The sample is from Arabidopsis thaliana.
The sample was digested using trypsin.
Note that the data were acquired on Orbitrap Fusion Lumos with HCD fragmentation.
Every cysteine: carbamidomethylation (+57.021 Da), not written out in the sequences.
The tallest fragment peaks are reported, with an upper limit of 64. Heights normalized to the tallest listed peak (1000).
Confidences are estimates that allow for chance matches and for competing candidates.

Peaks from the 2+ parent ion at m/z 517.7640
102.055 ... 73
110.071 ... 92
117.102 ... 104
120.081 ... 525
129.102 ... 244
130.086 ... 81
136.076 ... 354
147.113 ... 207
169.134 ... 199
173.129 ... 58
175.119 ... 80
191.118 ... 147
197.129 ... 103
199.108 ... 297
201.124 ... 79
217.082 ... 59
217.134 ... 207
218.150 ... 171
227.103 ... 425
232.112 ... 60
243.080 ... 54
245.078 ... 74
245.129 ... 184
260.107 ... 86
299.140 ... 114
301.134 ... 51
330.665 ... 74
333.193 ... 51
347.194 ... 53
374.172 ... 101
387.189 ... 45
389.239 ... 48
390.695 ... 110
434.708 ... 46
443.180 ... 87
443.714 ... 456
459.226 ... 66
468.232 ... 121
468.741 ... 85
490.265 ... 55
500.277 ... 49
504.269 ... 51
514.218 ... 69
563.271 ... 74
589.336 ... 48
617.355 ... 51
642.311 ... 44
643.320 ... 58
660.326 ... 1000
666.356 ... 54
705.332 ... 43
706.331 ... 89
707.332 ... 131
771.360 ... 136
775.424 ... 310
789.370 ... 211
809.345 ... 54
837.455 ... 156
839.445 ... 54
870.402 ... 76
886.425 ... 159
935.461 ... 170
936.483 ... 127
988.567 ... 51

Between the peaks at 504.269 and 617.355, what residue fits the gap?
Gap: 113.086 | Match: leucine or isoleucine (L/I) | Residue mass: 113.084

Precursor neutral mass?
Result 1033.513 Da; calc: (m/z − 1.00728) × 2.

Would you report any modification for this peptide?
No modifications to list.

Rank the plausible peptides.
VCGTIDIEK - 99%

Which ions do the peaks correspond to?
m/z 102.06: immonium E
m/z 129.10: y1-H2O
m/z 130.09: y1-NH3
m/z 147.11: y1
m/z 232.11: a2
m/z 260.11: b2
m/z 389.24: y3
m/z 459.23: y8-H2O++
m/z 468.23: y8++
m/z 504.27: y4
m/z 617.36: y5
m/z 775.42: y7
m/z 870.40: b8-H2O
m/z 935.46: y8

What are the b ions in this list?
b2.